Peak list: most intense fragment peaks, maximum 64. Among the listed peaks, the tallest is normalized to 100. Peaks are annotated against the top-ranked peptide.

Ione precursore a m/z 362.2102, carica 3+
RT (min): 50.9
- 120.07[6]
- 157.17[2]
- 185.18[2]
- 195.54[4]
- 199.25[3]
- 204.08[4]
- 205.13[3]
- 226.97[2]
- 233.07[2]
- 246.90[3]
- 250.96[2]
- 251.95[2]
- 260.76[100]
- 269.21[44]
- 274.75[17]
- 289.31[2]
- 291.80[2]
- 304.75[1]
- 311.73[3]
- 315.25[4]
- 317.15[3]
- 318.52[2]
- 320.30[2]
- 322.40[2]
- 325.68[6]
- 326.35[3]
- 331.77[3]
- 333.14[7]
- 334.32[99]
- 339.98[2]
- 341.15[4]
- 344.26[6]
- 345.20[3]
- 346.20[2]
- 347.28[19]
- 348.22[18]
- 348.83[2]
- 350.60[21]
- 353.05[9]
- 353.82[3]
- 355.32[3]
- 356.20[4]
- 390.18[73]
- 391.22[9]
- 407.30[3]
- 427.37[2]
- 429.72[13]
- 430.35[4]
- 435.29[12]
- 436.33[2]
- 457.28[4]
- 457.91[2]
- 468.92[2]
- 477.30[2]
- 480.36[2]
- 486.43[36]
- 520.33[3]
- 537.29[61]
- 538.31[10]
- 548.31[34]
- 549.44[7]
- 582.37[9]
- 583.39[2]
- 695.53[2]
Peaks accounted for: 204.08 y1 +K(cam), 333.14 y2 +E, 390.18 y3 +G, 537.29 y4 +F, 269.21 y4^2+, 325.68 y5^2+ +I, 429.72 y7^2+ +HA, 486.43 y8^2+ +L, 435.29 b4, 548.31 b5 +I, 274.75 b5^2+, 695.53 b6 +F, 199.25 a2, 120.07 imm F, 391.22 y3 isotope, 436.33 b4 isotope, 538.31 y4 isotope, 549.44 b5 isotope
Ranked matches: {"LLHAIFGEK(cam)": "about even, 45%", "LLHAIFGE(cam)K": "less likely, 30%", "something unlisted": "less likely, 25%"}
Observed mass: 1083.609 Da

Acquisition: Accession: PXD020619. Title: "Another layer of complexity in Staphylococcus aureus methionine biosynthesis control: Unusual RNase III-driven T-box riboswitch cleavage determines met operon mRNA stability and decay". organism=Staphylococcus aureus subsp. aureus str. Newman. Sample details: strain: Newman; material: cells; medium: chemically defined medium without methionine; treatment: methionine addition after methionine deprivation; dose: 10 mM methionine; time: 240 min after methionine addition; method: Orbitrap Elite, label-free. Digested with trypsin. The data were collected using CID fragmentation. Fragment masses are of low resolution, good to about 0.5 m/z.